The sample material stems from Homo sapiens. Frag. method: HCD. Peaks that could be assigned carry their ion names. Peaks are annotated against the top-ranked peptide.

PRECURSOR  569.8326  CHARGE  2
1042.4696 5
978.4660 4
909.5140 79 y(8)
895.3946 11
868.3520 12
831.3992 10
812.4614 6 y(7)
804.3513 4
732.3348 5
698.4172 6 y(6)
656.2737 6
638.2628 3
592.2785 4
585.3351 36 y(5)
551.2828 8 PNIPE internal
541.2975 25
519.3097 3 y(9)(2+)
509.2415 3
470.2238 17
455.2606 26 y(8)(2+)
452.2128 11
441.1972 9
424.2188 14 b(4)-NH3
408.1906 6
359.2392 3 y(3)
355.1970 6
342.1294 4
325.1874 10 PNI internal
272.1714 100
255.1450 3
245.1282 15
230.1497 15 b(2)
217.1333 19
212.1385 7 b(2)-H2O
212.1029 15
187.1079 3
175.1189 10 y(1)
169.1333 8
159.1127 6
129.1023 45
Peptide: TKPNIPEAIR 0.99
Formula: C50H87N15O15
Calculated mass: 1137.6506 Da
Mass error: +0.0 ppm
Backbone bonds with an ion: 7 of 9
Precursor neutral mass: 1137.651 Da